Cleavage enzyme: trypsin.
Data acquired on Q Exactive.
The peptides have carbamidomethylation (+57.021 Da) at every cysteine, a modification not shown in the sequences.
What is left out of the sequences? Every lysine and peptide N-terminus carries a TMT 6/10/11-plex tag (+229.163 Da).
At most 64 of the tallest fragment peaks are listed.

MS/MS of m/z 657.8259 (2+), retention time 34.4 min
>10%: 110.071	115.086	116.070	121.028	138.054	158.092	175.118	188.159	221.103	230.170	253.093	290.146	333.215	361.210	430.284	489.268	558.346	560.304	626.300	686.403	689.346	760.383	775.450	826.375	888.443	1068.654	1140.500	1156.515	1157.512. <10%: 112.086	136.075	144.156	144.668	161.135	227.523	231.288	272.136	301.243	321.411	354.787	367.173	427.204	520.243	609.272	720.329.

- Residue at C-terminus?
  R, that is, arginine.

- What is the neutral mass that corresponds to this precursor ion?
  1313.637 Da [(m/z − 1.00728) × 2].

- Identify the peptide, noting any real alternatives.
  MQAEAQHDR [99%]

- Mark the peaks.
  175.12 [y1], 290.15 [y2], 427.20 [y3], 626.30 [y5], 826.38 [y7], 361.21 [b1], 489.27 [b2], 560.30 [b3], 689.35 [b4], 760.38 [b5], 888.44 [b6], 158.09 [y1-NH3], 272.14 [y2-H2O], 609.27 [y5-NH3], 333.22 [a1], 253.09 [internal HD], 110.07 [Imm-H], 112.09 [Imm-R-NH3], 230.17 [intact tag]

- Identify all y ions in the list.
  y1, y2, y3, y5 and y7.